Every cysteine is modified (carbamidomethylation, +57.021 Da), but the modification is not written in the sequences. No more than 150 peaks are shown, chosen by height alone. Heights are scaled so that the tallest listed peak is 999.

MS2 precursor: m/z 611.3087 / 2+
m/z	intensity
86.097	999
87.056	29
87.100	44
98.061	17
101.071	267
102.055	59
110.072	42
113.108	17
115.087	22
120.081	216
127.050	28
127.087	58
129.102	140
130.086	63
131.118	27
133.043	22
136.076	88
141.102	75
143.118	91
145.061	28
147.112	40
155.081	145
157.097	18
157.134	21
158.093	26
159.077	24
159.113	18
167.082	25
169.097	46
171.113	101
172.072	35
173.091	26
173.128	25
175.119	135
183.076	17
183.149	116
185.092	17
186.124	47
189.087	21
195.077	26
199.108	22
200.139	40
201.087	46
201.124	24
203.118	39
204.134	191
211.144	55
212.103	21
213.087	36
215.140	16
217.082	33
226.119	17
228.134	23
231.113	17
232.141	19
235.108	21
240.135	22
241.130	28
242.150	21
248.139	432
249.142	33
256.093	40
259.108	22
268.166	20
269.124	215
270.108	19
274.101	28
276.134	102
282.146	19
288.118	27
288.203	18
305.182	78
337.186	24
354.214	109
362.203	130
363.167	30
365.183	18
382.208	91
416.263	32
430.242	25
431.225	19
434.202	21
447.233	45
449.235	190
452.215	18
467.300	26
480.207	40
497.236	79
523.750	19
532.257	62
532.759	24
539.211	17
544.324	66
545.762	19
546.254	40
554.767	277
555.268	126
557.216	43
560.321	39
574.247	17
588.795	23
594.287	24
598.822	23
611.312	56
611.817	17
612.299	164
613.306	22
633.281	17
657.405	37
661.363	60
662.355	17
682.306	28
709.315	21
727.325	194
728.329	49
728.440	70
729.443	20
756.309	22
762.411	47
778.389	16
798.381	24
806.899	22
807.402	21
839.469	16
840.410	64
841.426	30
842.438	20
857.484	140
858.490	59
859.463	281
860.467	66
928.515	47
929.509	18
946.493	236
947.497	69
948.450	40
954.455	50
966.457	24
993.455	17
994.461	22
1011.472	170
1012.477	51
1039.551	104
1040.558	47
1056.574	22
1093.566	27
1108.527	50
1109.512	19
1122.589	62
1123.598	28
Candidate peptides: no peptide assigned
Precursor neutral mass: 1220.603 Da

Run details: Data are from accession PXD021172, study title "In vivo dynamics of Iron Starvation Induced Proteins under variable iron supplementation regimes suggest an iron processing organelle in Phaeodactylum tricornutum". Species: Phaeodactylum tricornutum. Conditions of this sample: material: cells. Cleavage enzyme: trypsin. Mass spectrometer used: Q Exactive Plus.